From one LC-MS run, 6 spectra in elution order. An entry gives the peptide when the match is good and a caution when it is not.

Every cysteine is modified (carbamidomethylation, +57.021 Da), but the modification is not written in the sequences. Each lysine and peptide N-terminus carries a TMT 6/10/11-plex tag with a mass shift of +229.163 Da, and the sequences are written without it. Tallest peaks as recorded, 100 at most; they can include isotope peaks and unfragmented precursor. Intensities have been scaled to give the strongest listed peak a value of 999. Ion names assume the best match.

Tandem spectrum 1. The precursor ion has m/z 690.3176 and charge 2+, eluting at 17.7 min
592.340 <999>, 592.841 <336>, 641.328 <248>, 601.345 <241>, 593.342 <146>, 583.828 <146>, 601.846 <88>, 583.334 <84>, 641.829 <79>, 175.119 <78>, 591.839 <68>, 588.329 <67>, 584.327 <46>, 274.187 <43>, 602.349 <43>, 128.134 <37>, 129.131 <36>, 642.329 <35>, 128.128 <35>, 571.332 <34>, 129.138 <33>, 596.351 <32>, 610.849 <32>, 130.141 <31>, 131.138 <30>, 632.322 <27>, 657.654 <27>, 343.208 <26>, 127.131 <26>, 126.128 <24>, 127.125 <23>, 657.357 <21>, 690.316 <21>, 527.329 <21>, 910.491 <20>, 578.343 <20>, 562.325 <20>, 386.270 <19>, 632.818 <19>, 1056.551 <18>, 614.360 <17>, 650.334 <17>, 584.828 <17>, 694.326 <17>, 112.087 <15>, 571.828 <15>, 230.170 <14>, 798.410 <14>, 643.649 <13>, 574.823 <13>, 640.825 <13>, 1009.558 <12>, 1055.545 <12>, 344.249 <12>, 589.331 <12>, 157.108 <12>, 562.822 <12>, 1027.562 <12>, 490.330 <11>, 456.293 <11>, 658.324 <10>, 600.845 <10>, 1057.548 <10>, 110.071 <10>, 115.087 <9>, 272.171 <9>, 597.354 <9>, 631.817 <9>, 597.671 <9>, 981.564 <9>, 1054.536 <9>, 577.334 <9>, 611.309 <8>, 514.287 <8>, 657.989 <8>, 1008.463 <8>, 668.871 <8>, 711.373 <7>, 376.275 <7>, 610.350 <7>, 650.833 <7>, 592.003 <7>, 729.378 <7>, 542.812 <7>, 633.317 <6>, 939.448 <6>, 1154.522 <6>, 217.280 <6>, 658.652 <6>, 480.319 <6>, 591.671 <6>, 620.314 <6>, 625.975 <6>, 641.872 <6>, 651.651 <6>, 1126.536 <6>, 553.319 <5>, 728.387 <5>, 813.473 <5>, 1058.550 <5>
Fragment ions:
175.119 y1
274.187 y2
386.270 b1
588.329 b3
939.448 b6
157.108 y1-H2O
343.208 y3-H3PO4
456.293 y4-H3PO4
527.329 y5-H3PO4
694.326 y6-H3PO4
657.357 b4-H3PO4
728.387 b5-H3PO4
1008.463 b7-H3PO4
641.328 parent-H3PO4++
690.316 parent++
112.087 Imm-R-NH3
230.170 whole tag
126.128 tag reporter
127.125 tag reporter
127.131 tag reporter
128.128 tag reporter
128.134 tag reporter
129.131 tag reporter
129.138 tag reporter
130.141 tag reporter
131.138 tag reporter
589.331 b3 isotope
641.829 parent-H3PO4++ isotope
642.329 parent-H3PO4++ 2nd isotope
Ranked matches:
1) RSDS[Phospho]AIS[Phospho]VR (prob. 0.95)
Error: -0.3 ppm; Neutral mass: 1378.621 Da; Stretches of unproven order: S2-D3, S4-I6

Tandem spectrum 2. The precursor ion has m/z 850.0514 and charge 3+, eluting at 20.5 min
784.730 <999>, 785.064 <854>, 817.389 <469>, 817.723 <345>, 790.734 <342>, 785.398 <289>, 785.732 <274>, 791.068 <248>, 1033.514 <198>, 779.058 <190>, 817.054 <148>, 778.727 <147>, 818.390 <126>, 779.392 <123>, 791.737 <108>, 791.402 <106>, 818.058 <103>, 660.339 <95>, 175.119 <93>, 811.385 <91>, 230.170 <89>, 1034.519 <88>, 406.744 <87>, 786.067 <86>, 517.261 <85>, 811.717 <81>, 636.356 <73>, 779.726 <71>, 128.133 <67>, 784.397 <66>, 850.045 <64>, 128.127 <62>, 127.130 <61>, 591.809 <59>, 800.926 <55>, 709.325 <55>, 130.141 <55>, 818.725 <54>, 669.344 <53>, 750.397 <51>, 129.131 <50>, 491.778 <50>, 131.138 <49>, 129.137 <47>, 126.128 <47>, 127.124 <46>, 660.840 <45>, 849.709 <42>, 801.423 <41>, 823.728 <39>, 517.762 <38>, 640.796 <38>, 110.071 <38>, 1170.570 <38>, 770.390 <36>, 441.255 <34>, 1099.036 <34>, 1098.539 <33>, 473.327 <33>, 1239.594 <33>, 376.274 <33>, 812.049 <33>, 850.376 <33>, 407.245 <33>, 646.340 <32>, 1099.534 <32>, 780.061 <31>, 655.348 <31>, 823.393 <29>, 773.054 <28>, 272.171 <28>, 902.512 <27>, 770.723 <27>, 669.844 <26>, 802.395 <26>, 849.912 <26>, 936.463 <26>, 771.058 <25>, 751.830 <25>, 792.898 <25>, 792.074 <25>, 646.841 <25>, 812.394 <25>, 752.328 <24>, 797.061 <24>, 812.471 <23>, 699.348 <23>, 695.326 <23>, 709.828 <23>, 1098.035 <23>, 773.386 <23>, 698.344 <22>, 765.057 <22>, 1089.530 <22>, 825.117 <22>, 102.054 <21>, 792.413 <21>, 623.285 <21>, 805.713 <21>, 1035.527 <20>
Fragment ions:
175.119 y1
636.356 y5
750.397 y6
936.463 y8
1033.514 y9
517.261 y9++
1170.570 y10
406.744 b5++
1239.594 y11-H3PO4
441.255 b6-H3PO4++
491.778 b7-H3PO4++
640.796 b9-H3PO4++
709.325 b10-H3PO4++
817.389 parent-H3PO4+++
850.045 parent+++
102.054 Imm-E
110.071 Imm-H
230.170 whole tag
126.128 tag reporter
127.124 tag reporter
127.130 tag reporter
128.127 tag reporter
128.133 tag reporter
129.131 tag reporter
129.137 tag reporter
130.141 tag reporter
131.138 tag reporter
407.245 b5++ isotope
517.762 y9++ isotope
709.828 b10-H3PO4++ isotope
817.723 parent-H3PO4+++ isotope
818.058 parent-H3PO4+++ 2nd isotope
818.390 parent-H3PO4+++ 3rd isotope
850.376 parent+++ isotope
1034.519 y9 isotope
1035.527 y9 2nd isotope
Ranked matches:
1) PTLRDS[Phospho]TMS[Phospho]HPGENPHQVR (prob. 0.98)
Error: +1.2 ppm; Neutral mass: 2547.132 Da; Stretches of unproven order: P1-D5, S6-S9, G12-E13, P15-V18

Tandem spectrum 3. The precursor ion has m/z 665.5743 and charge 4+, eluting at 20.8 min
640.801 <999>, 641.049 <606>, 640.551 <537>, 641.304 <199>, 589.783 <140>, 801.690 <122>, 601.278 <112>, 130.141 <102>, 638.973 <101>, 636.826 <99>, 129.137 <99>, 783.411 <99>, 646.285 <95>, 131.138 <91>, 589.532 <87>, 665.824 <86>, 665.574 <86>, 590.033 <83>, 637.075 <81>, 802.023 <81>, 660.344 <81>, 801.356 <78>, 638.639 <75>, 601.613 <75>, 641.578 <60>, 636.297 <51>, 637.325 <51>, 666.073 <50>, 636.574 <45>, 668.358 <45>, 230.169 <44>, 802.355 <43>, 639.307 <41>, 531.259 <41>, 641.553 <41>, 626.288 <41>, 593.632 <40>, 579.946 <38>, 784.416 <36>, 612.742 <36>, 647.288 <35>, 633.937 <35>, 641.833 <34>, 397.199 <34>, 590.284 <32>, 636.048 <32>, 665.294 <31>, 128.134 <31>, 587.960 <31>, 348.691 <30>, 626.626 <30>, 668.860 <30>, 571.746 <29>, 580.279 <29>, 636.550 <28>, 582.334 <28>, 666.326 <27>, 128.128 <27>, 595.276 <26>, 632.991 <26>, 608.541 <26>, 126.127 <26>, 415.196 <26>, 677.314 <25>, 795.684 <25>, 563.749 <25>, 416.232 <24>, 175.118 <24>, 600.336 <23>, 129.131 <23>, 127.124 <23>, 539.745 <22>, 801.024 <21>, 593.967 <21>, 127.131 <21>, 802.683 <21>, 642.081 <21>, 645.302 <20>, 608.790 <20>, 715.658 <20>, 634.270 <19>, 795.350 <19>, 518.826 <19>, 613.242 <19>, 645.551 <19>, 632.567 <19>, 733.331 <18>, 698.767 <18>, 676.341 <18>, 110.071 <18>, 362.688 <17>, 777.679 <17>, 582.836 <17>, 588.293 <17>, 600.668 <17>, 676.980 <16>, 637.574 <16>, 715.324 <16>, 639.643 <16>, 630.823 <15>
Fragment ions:
175.118 y1
783.411 y7
795.350 y13++
645.302 y16+++
587.960 b14+++
626.288 b15+++
665.574 parent++++
230.169 whole tag
126.127 tag reporter
127.124 tag reporter
127.131 tag reporter
128.128 tag reporter
128.134 tag reporter
129.131 tag reporter
129.137 tag reporter
130.141 tag reporter
131.138 tag reporter
588.293 b14+++ isotope
626.626 b15+++ isotope
665.824 parent++++ isotope
666.073 parent++++ 2nd isotope
666.326 parent++++ 3rd isotope
784.416 y7 isotope
Ranked matches:
1) SAPSGPMGRPS[Phospho]RDRDPYGPPPR (prob. 0.35)
2) SAPS[Phospho]GPMGRPSRDRDPYGPPPR (prob. 0.30)
3) S[Phospho]APSGPMGRPSRDRDPYGPPPR (prob. 0.15)
4) SAPSGPMGRPSRDRDPY[Phospho]GPPPR (prob. 0.05)
The peaks do not settle the modification site.
Neutral mass: 2658.268 Da

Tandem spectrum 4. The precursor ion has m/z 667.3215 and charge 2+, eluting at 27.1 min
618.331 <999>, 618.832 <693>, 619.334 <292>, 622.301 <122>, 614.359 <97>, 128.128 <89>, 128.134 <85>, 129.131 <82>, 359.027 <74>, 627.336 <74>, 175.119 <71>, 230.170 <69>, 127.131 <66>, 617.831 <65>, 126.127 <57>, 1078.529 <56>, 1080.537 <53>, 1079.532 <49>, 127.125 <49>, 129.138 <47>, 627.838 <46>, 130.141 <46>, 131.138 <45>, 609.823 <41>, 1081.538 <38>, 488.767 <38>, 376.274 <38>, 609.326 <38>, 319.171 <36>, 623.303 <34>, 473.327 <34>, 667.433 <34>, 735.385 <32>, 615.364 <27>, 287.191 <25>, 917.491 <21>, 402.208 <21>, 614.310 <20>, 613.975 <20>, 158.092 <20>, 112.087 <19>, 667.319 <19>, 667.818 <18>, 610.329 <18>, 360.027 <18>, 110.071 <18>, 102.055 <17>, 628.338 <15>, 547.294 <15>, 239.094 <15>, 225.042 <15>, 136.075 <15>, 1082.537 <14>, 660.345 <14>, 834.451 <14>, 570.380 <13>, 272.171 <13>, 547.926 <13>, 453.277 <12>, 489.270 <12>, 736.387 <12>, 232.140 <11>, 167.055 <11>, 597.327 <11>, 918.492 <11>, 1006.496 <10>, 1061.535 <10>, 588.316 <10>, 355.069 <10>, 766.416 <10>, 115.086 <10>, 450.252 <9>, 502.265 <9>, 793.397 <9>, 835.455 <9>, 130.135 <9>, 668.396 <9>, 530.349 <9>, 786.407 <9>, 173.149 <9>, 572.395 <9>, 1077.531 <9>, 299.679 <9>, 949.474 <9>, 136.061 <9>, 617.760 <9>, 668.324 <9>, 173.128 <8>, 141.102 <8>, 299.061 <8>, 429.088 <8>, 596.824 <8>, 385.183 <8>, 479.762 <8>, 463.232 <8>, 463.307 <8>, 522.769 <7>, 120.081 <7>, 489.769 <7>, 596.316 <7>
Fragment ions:
175.119 y1
232.140 y2
319.171 y3
287.191 b1
450.252 b2
622.301 b4
735.385 b5
834.451 b6
158.092 y1-NH3
402.208 y4-H3PO4
614.359 y6-H3PO4
786.407 y8-H3PO4
949.474 y9-H3PO4
917.491 b7-H3PO4
1061.535 b9-H3PO4
618.331 parent-H3PO4++
667.319 parent++
112.087 Imm-R-NH3
136.075 Imm-Y
230.170 whole tag
126.127 tag reporter
127.125 tag reporter
127.131 tag reporter
128.128 tag reporter
128.134 tag reporter
129.131 tag reporter
129.138 tag reporter
130.135 tag reporter
130.141 tag reporter
131.138 tag reporter
615.364 y6-H3PO4 isotope
618.832 parent-H3PO4++ isotope
619.334 parent-H3PO4++ 2nd isotope
623.303 b4 isotope
667.818 parent++ isotope
668.324 parent++ 2nd isotope
736.387 b5 isotope
835.455 b6 isotope
918.492 b7-H3PO4 isotope
Ranked matches:
1) GYGDLVT[Phospho]SGR (prob. 0.95)
Error: +0.5 ppm; Neutral mass: 1332.628 Da; Stretches of unproven order: G3-D4

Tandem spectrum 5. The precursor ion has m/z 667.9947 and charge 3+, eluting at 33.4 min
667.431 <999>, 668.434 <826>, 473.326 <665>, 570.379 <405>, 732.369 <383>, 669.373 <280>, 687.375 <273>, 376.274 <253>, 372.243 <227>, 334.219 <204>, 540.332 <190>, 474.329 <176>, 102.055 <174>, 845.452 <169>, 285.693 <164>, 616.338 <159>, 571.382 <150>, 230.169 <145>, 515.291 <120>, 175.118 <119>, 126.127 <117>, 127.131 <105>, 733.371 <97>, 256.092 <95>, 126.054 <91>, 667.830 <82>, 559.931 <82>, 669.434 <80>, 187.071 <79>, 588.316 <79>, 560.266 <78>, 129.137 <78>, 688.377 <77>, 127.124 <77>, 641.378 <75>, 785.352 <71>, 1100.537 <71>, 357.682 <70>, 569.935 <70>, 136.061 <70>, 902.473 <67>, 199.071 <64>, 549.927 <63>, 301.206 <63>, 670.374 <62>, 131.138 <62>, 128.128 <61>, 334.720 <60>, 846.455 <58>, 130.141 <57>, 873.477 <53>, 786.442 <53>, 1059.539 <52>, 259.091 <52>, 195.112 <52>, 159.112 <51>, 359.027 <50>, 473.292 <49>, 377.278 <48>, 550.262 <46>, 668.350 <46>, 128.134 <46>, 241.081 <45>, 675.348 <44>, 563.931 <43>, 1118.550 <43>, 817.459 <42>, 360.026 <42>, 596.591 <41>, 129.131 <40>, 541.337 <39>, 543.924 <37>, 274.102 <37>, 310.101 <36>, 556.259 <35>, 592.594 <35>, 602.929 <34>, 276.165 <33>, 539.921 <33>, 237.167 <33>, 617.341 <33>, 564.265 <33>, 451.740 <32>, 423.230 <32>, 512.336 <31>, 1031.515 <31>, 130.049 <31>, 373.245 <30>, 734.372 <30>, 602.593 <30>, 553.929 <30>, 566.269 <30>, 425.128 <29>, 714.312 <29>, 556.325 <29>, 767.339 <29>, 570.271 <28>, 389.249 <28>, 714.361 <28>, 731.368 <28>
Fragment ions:
175.118 y1
276.165 y2
389.249 y3
714.312 y6
785.352 y7
473.292 b3
588.316 b4
675.348 b5
732.369 b6
845.452 b7
902.473 b8
1031.515 b9
1118.550 b10
515.291 y5-H3PO4
616.338 y6-H3PO4
687.375 y7-H3PO4
767.339 y7-H2O
786.442 y8-H3PO4
873.477 y9-H3PO4
1059.539 y11-H3PO4
714.361 b6-H2O
1100.537 b10-H2O
817.459 a7
256.092 internal GES-H2O
274.102 internal GES
102.055 Imm-E
230.169 whole tag
126.127 tag reporter
127.124 tag reporter
127.131 tag reporter
128.128 tag reporter
128.134 tag reporter
129.131 tag reporter
129.137 tag reporter
130.141 tag reporter
131.138 tag reporter
617.341 y6-H3PO4 isotope
688.377 y7-H3PO4 isotope
733.371 b6 isotope
734.372 b6 2nd isotope
846.455 b7 isotope
Ranked matches:
1) SGVDSGIGESVATGS[Phospho]LTR (prob. 0.98)
Error: +0.2 ppm; Neutral mass: 2000.962 Da; Stretches of unproven order: S1-V3, T13-S15

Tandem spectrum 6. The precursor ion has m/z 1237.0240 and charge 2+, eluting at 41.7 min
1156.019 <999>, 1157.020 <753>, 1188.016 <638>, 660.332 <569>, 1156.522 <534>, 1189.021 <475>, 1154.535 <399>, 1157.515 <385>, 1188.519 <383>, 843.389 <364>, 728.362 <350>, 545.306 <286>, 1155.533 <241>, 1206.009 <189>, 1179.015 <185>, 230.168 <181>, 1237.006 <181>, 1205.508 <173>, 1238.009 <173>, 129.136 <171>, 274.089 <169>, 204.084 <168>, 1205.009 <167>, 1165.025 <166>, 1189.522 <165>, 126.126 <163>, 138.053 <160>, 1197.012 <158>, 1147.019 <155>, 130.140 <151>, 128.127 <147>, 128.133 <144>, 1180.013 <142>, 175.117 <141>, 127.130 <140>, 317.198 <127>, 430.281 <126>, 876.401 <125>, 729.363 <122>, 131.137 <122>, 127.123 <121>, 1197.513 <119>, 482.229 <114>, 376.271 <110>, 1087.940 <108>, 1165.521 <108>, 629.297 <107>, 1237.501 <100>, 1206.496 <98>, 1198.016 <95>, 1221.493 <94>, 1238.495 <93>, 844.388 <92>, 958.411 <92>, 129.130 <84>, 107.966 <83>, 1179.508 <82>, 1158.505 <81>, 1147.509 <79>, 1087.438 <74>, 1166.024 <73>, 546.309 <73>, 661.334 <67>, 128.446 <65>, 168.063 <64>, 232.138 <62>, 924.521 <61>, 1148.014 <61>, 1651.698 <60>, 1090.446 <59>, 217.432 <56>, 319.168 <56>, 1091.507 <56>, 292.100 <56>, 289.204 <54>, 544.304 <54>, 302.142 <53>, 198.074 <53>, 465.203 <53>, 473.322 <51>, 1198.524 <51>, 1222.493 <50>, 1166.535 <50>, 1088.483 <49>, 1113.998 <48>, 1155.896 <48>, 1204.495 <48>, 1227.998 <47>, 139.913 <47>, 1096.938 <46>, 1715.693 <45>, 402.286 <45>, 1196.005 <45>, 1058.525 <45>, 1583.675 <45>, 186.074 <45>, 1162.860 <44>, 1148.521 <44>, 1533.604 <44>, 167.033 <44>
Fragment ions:
175.117 y1
232.138 y2
319.168 y3
482.229 y4
629.297 y5
728.362 y6
843.389 y7
958.411 y8
1154.535 y10
317.198 b1
430.281 b2
545.306 b3
660.332 b4
876.401 b6
302.142 y3-NH3
465.203 y4-NH3
1533.604 y13-CH4SO
1715.693 y15-H3PO4
1088.483 b8-CH4SO
1221.493 b9-H3PO4
289.204 a1
402.286 a2
1188.016 parent-H3PO4++
1205.009 parent-CH4SO++
1227.998 parent-H2O++
1237.006 parent++
230.168 whole tag
126.126 tag reporter
127.123 tag reporter
127.130 tag reporter
128.127 tag reporter
128.133 tag reporter
129.130 tag reporter
129.136 tag reporter
130.140 tag reporter
131.137 tag reporter
546.309 b3 isotope
661.334 b4 isotope
729.363 y6 isotope
844.388 y7 isotope
1155.533 y10 isotope
1188.519 parent-H3PO4++ isotope
1189.021 parent-H3PO4++ 2nd isotope
1189.522 parent-H3PO4++ 3rd isotope
1205.508 parent-CH4SO++ isotope
1206.009 parent-CH4SO++ 2nd isotope
1222.493 b9-H3PO4 isotope
1237.501 parent++ isotope
1238.009 parent++ 2nd isotope
Ranked matches:
1) SIDDSEM[Oxidation]ES[Phospho]PVDDVFYSGR (prob. 0.99)
Error: +3.7 ppm; Neutral mass: 2472.033 Da; Stretches of unproven order: S5-E6, M7-S9, P10-V11

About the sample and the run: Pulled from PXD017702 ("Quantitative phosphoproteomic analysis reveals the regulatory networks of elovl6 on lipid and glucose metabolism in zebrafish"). Source species: Danio rerio. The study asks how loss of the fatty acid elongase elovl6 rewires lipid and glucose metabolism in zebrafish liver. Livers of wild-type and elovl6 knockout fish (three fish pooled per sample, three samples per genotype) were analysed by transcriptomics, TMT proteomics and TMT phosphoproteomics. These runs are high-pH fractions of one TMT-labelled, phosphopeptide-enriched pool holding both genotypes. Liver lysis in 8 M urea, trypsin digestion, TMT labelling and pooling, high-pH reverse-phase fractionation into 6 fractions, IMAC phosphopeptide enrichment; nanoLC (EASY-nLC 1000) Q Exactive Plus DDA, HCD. Digested with trypsin. Instrument: Q Exactive Plus, HCD.